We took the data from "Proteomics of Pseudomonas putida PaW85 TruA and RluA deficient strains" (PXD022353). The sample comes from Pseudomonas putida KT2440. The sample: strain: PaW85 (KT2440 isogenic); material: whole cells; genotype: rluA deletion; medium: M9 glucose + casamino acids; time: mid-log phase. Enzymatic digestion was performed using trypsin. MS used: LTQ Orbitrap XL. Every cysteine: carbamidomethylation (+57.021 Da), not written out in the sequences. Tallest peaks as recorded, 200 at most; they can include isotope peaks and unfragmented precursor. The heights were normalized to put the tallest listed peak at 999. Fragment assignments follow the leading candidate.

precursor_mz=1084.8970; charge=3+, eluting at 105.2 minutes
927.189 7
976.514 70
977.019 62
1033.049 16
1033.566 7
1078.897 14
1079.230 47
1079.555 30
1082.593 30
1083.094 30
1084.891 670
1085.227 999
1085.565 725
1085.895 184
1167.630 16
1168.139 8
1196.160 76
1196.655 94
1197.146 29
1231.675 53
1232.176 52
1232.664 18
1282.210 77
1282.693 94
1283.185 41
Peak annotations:
| m/z | ion |
|---|---|
| 976.514 | y20++ |
| 1033.049 | y21++ |
| 1082.593 | y22++ |
| 1167.630 | y24++ |
| 1196.160 | y25++ |
| 1231.675 | y26++ |
| 1282.210 | y27++ |
| 1078.897 | parent-H2O+++ |
| 1079.230 | parent-NH3+++ |
| 1084.891 | parent+++ |
| 977.019 | y20++ isotope |
| 1083.094 | y22++ isotope |
| 1085.227 | parent+++ isotope |
| 1085.565 | parent+++ 2nd isotope |
| 1085.895 | parent+++ 3rd isotope |
| 1168.139 | y24++ isotope |
| 1196.655 | y25++ isotope |
| 1232.176 | y26++ isotope |
Interpretation: SEEESKTAGGIVLPGSAAEKPNRGEVVAVGTGR
How sure: possible, 60%
Observed mass: 3251.669 Da